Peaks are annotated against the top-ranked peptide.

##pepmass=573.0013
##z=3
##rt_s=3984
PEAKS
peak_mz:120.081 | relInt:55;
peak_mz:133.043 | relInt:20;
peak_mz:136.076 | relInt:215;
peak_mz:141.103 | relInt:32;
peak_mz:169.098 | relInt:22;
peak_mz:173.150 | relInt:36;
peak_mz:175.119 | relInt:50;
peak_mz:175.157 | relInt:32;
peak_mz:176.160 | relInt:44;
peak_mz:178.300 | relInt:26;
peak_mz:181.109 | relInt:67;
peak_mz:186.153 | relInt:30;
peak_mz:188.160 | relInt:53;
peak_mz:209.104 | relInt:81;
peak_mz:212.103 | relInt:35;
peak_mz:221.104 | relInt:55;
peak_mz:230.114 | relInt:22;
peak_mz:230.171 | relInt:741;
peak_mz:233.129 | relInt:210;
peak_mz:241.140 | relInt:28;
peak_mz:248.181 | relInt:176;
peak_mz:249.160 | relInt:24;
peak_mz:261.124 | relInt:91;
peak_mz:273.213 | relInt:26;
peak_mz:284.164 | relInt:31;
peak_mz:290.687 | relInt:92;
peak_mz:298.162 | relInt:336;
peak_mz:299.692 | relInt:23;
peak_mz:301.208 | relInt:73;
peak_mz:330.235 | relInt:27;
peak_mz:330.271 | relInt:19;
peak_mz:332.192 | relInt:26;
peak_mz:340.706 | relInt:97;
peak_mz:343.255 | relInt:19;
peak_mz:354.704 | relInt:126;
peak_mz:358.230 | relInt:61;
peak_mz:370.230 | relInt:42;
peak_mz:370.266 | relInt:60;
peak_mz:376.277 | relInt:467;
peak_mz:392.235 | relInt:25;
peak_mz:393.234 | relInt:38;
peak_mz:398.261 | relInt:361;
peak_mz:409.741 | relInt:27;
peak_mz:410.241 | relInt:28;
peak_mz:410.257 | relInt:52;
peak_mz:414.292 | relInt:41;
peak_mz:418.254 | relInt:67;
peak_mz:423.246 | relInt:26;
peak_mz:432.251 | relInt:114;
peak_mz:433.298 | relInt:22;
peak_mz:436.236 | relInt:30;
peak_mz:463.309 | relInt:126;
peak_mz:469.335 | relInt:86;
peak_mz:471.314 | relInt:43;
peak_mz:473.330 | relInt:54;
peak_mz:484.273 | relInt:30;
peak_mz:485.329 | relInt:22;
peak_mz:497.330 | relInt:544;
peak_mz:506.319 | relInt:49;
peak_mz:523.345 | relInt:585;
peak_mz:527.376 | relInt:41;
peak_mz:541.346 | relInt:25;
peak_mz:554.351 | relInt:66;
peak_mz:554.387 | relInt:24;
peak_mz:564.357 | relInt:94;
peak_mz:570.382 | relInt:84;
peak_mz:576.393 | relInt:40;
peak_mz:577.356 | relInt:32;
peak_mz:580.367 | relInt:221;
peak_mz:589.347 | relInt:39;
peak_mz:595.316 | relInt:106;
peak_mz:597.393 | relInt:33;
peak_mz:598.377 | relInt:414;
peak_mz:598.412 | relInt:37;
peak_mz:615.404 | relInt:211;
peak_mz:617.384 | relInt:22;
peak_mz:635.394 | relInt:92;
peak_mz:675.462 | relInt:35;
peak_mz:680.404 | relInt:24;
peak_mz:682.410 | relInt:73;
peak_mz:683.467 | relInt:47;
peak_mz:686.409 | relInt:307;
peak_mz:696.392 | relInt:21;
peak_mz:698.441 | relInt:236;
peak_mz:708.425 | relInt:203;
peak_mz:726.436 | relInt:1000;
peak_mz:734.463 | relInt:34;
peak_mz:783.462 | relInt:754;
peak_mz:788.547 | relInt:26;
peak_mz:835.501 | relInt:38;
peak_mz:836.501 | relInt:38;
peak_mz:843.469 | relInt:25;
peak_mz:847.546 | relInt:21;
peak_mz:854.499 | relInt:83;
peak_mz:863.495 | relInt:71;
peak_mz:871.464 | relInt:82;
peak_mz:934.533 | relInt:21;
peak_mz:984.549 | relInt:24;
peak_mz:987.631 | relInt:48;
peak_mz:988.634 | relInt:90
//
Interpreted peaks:
376.277  y1
523.345  y2
686.409  y3
783.462  y4
392.235  y4^2
854.499  y5
398.261  b2
497.330  b3
598.377  b4
726.436  b5
863.495  b6
432.251  b6^2
934.533  b7
506.319  y2-17
580.367  b4-18
708.425  b5-18
423.246  b6-18^2
370.266  a2
469.335  a3
570.382  a4
698.441  a5
835.501  a6
141.103  internal AP-28
169.098  internal AP
181.109  internal HA-28
209.104  internal HA
212.103  internal TQ-18
230.114  internal TQ
233.129  internal PY-28
261.124  internal PY
120.081  Imm-F
136.076  Imm-Y
230.171  whole tag
836.501  a6 iso1
Sequence: (tmt)-PAVTQHAPYFK(tmt)
Probability correct: 99%
Mods: a TMT 6/10/11-plex tag on the N-terminus and a TMT 6/10/11-plex tag on K11
Elemental formula: C76[13C]8H127N17[15N]2O19
Calculated monoisotopic mass: 1715.9765 Da
Error: +3.3 ppm
Cleavages seen: 9 of 10
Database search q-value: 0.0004
Termini: one end was not made by the enzyme
Order not shown by the fragments: P1-A2

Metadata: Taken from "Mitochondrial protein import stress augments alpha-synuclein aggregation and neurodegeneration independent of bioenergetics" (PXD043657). This sample is of Mus musculus origin. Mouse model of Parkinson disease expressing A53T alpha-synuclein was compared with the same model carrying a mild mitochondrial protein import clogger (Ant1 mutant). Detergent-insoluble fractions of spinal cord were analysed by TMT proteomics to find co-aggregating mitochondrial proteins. Experimental condition: material: spinal cord, Triton X-100 insoluble fraction; extract: 0.5% Triton X-100 insoluble fraction. The peptides come from proteins digested with trypsin. Spectra were acquired on Orbitrap Fusion Lumos.